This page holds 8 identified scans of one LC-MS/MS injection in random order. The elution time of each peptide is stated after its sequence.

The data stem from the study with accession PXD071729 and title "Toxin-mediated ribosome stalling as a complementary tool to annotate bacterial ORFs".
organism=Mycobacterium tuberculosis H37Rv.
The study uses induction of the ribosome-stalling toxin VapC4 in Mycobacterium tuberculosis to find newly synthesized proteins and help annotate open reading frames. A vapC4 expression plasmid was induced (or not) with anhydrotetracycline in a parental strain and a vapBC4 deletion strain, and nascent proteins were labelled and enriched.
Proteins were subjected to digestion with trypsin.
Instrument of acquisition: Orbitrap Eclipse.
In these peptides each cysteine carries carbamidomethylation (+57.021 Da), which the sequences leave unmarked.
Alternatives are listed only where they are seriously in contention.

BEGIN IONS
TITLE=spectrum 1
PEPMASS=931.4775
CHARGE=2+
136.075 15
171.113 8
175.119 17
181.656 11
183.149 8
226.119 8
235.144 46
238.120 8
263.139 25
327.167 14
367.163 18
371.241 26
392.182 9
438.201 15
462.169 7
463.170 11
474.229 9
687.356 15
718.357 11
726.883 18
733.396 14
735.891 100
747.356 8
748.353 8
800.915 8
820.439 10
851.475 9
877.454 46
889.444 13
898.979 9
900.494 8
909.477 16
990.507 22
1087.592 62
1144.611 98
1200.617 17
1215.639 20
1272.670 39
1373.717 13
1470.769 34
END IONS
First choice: YVEPTGAGPLGSGTGFPVR (confident)
Marked peaks: y1 at 175.119 | y3 at 371.241 | y7 at 733.396 | y8 at 820.439 | y9 at 877.454 | y11 at 1087.592 | y12 at 1144.611 | y13 at 1215.639 | y14 at 1272.670 | y15 at 1373.717 | y15^2+ at 687.356 | y16 at 1470.769 | y16^2+ at 735.891 | b2 at 263.139 | b3 at 392.182 | y16-H2O^2+ at 726.883 | a2 at 235.144 | internal LG at 171.113 | internal AGP at 226.119 | internal PTGA at 327.167 | Y immonium at 136.075
RT (min): 87.4

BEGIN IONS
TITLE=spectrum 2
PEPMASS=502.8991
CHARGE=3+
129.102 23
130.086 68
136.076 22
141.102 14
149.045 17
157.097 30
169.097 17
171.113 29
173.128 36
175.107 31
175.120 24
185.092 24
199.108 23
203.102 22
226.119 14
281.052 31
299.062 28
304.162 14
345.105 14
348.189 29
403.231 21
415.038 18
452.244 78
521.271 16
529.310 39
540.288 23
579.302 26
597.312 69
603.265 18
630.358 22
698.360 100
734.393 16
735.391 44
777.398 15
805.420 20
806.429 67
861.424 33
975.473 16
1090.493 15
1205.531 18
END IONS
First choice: TTVDDNYTGHVER (confident)
Marked peaks: y1 at 175.120 | y2 at 304.162 | y3 at 403.231 | y4 at 540.288 | y5 at 597.312 | y6 at 698.360 | y7 at 861.424 | y8 at 975.473 | y9 at 1090.493 | y10 at 1205.531 | y10^2+ at 603.265 | b2 at 203.102 | y5-H2O at 579.302 | b2-H2O at 185.092 | a2 at 175.107 | internal DDN at 345.105 | Y immonium at 136.076
RT (min): 37.2

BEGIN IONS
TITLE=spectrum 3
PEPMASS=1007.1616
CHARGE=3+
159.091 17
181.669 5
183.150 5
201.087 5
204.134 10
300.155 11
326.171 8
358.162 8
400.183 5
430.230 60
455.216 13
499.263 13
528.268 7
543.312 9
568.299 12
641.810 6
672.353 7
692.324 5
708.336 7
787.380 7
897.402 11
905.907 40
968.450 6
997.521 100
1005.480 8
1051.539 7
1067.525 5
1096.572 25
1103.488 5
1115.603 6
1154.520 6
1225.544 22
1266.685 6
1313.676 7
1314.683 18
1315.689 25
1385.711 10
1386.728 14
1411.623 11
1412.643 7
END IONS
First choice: ADLAAEHPYQEWLDNGLVPLDELPEGK (confident)
Marked peaks: y2 at 204.134 | y4 at 430.230 | y5 at 543.312 | y6 at 672.353 | y7 at 787.380 | y9 at 997.521 | y9^2+ at 499.263 | y10 at 1096.572 | y12 at 1266.685 | b3 at 300.155 | b7 at 708.336 | b9 at 968.450 | b11 at 1225.544 | b12 at 1411.623 | b16^2+ at 905.907 | b16-NH3^2+ at 897.402 | internal AE at 201.087 | internal PLD at 326.171 | internal LDE at 358.162 | internal LDNG at 400.183 | internal PLDE at 455.216 | internal PLDEL at 568.299 | W immonium at 159.091
RT (min): 107.6

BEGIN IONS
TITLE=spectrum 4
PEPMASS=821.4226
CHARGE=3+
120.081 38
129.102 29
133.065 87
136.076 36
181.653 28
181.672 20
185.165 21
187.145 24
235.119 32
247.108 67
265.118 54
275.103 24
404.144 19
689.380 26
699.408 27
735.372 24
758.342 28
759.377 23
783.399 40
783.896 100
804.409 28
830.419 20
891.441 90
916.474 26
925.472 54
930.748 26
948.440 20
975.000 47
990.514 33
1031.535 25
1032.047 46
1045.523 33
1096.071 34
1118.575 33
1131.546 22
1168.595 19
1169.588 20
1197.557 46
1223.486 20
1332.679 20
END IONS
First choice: AAEELVFREPTTGAVSDIEQATK (confident)
Marked peaks: y6 at 689.380 | y7 at 804.409 | y8 at 891.441 | y9 at 990.514 | y11 at 1118.575 | y17^2+ at 925.472 | y18^2+ at 975.000 | y19^2+ at 1031.535 | y20^2+ at 1096.071 | b8 at 916.474 | b9 at 1045.523 | y1-H2O at 129.102 | F immonium at 120.081
RT (min): 92.1

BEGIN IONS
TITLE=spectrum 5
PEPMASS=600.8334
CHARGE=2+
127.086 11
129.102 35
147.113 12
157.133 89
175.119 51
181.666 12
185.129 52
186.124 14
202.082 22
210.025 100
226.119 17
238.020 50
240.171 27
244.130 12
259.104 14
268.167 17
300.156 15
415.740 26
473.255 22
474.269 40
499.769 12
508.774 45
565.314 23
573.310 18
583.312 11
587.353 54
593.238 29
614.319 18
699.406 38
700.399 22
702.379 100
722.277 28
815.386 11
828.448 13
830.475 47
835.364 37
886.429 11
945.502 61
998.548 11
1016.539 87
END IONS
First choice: ALADKDIALDR (confident)
Marked peaks: y1 at 175.119 | y4 at 474.269 | y5 at 587.353 | y6 at 702.379 | y7 at 830.475 | y7^2+ at 415.740 | y8 at 945.502 | y8^2+ at 473.255 | y9 at 1016.539 | y9^2+ at 508.774 | y10^2+ at 565.314 | b2 at 185.129 | b6 at 614.319 | y9-H2O^2+ at 499.769 | a2 at 157.133 | internal DK at 244.130 | internal LAD at 300.156
RT (min): 51.0

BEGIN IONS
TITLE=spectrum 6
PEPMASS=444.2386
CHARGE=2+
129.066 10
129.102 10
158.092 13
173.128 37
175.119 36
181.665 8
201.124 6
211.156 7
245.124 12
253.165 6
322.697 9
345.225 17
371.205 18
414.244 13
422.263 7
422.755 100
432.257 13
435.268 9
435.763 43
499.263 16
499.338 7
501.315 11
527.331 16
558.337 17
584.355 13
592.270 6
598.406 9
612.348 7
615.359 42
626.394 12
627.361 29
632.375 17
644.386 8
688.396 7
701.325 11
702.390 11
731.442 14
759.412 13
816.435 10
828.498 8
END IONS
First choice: AGGSGGGVGLR (confident)
Marked peaks: y1 at 175.119 | y3 at 345.225 | y5 at 501.315 | y6 at 558.337 | y7 at 615.359 | y8 at 702.390 | y9 at 759.412 | y10 at 816.435 | b2 at 129.066 | y9-H2O^2+ at 371.205 | a3 at 158.092
Apparently also in the isolation window: RVTGIVSR (2+), giving b4 at 414.244 | b5 at 527.331 | b6 at 626.394 | y6 at 632.375 | y7 at 731.442
RT (min): 29.4

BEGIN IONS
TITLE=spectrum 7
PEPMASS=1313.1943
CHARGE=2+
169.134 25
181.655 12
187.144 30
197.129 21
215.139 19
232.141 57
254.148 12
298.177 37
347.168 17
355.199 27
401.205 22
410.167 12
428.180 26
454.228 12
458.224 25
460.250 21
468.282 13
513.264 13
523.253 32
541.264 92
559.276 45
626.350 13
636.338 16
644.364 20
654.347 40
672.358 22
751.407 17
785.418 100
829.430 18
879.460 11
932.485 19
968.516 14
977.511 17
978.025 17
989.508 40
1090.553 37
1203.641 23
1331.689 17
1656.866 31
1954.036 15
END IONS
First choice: TIADTGIPVTPVEQLTGFPEVLDGR (confident)
Marked peaks: y2 at 232.141 | y3 at 347.168 | y4 at 460.250 | y7 at 785.418 | y8 at 932.485 | y9 at 989.508 | y10 at 1090.553 | y11 at 1203.641 | y12 at 1331.689 | y15 at 1656.866 | y16^2+ at 879.460 | y18 at 1954.036 | y18^2+ at 977.511 | b2 at 215.139 | b4 at 401.205 | b6 at 559.276 | b7 at 672.358 | y18-H2O^2+ at 968.516 | b2-H2O at 197.129 | b6-H2O at 541.264 | b7-H2O at 654.347 | b8-H2O at 751.407 | a2 at 187.144 | a7 at 644.364 | internal PVT at 298.177 | internal PVEQ at 454.228
RT (min): 113.2

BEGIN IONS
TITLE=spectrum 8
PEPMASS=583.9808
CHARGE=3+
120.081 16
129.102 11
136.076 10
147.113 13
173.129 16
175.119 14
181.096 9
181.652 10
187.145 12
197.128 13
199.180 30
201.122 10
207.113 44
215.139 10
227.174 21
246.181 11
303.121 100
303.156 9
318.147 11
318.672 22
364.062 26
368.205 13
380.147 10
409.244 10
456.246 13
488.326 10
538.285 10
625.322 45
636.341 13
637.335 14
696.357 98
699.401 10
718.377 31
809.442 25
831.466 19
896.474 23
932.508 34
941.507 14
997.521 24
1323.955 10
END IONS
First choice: LLDNPTVTSIASEYVK (confident)
Marked peaks: y1 at 147.113 | y2 at 246.181 | y3 at 409.244 | y4 at 538.285 | y5 at 625.322 | y6 at 696.357 | y7 at 809.442 | y8 at 896.474 | y9 at 997.521 | b2 at 227.174 | b4 at 456.246 | b9 at 941.507 | y1-H2O at 129.102 | b6-H2O at 636.341 | a2 at 199.180 | internal TV-CO at 173.129 | internal TV at 201.122 | internal SEY at 380.147 | Y immonium at 136.076
RT (min): 95.3